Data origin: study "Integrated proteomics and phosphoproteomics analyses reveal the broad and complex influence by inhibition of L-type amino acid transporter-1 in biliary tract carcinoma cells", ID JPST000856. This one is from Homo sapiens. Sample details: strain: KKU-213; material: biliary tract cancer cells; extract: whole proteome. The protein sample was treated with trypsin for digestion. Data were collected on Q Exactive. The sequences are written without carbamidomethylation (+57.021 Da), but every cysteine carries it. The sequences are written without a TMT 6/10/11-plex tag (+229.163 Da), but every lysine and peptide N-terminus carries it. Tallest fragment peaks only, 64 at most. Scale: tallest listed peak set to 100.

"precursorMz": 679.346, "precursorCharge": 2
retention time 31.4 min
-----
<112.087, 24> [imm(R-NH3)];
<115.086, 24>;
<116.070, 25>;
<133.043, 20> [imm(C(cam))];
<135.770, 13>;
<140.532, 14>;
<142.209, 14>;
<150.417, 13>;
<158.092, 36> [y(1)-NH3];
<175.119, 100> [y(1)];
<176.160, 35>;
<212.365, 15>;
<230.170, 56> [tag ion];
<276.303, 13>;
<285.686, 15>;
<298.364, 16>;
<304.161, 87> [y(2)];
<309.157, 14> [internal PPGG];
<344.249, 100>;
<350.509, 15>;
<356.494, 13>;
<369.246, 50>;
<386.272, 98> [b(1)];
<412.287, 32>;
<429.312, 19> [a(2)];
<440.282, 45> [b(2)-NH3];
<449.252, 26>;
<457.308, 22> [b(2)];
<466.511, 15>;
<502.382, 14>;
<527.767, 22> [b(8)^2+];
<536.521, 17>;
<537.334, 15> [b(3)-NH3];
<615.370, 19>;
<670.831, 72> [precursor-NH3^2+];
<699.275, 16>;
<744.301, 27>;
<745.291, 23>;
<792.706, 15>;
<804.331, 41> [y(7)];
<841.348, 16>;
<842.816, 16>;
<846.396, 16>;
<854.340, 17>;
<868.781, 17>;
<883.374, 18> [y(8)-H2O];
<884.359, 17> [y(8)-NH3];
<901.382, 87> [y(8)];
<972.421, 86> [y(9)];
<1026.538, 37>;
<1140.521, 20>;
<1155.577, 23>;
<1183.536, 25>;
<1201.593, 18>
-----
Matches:
#1 RAPPGGCEER (prob. 98%)
Modifications: only the fixed ones
Chemical formula: C52[13C]4H93N18[15N]O18S
Calculated mass: 1356.6771 Da
Explained intensity: 53%
Bonds covered: 5 of 9
From protein: Exosome complex component MTR3 (EXOSC6, Q5RKV6)
Precursor neutral mass: 1356.677 Da
Order not fixed by the main ion series: P4-E8